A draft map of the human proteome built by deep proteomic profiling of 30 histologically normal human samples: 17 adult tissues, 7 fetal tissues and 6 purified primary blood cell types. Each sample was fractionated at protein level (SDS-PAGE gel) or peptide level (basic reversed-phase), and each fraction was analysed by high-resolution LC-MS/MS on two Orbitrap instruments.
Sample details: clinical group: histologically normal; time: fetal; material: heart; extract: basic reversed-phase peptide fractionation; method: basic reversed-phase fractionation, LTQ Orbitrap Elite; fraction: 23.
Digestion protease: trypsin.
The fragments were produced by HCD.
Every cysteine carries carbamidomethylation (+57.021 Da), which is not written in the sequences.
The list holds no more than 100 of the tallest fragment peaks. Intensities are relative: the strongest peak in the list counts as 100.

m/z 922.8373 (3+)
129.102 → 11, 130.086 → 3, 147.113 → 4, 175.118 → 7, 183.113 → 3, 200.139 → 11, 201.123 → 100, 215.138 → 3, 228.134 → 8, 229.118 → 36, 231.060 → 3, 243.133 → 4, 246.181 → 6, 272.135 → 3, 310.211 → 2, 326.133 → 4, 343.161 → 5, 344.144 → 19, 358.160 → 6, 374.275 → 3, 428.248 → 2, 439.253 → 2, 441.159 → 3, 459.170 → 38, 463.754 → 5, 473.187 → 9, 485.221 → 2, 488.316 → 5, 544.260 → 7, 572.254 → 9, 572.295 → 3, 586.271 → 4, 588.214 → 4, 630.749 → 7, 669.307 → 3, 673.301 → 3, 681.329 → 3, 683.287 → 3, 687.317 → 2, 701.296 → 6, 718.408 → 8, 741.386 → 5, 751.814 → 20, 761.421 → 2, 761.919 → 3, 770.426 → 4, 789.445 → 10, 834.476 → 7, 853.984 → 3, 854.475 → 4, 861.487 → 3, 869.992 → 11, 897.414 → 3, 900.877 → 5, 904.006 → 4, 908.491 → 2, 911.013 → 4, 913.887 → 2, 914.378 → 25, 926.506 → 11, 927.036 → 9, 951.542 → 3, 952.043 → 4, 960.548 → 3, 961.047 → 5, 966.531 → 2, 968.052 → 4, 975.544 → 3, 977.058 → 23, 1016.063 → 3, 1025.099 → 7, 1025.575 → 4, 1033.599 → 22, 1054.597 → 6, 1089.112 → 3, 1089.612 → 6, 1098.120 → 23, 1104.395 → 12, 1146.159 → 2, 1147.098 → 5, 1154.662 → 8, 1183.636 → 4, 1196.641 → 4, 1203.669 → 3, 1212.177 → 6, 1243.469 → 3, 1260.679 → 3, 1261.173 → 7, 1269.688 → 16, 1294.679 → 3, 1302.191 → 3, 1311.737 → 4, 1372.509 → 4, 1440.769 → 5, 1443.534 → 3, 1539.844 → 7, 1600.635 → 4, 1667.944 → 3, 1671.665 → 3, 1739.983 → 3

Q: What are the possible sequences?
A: DIDDLELTLAKVEKEKHATENKVK
Match confidence: secure, 99%

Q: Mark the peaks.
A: 129.10 (y1-H2O+); 130.09 (y1-NH3+); 147.11 (y1+); 200.14 (int AK); 201.12 (a2+); 215.14 (int LT); 229.12 (b2+); 231.06 (int DD); 243.13 (int LE); 246.18 (y2+); 326.13 (b3-H2O+); 344.14 (b3+); 358.16 (int DLE); 374.28 (y3+); 428.25 (int AKVE); 441.16 (b4-H2O+); 459.17 (b4+); 463.75 (y8++); 473.19 (int DDLE); 488.32 (y4+); 544.26 (a5+); 572.25 (b5+); 673.30 (a6+); 683.29 (b6-H2O+); 701.30 (b6+); 718.41 (y6+); 761.42 (y13-H2O++); 761.92 (y13-NH3++); 770.43 (y13++); 789.45 (y7+); 834.48 (y14++); 869.99 (y15++); 897.41 (b8-H2O+); 908.49 (y8-H2O+); 926.51 (y8+); 968.05 (y17-H2O++); 977.06 (y17++); 1033.60 (y18++); 1054.60 (y9+); 1089.11 (y19-H2O++); 1089.61 (y19-NH3++); 1098.12 (y19++); 1146.16 (y20-NH3++); 1154.66 (y20++); 1183.64 (y10+); 1203.67 (y21-NH3++); 1212.18 (y21++); 1260.68 (y22-H2O++); 1261.17 (y22-H2O++ isotope); 1269.69 (y22++); 1311.74 (y11+); 1440.77 (y12+); 1539.84 (y13+); 1667.94 (y14+)

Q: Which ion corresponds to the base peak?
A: m/z 201.123 represents a2+, namely the first 2 residues (DI), charge 1+, minus CO.

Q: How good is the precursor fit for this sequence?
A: The computed m/z is 922.8343; the error is therefore +3.2 ppm.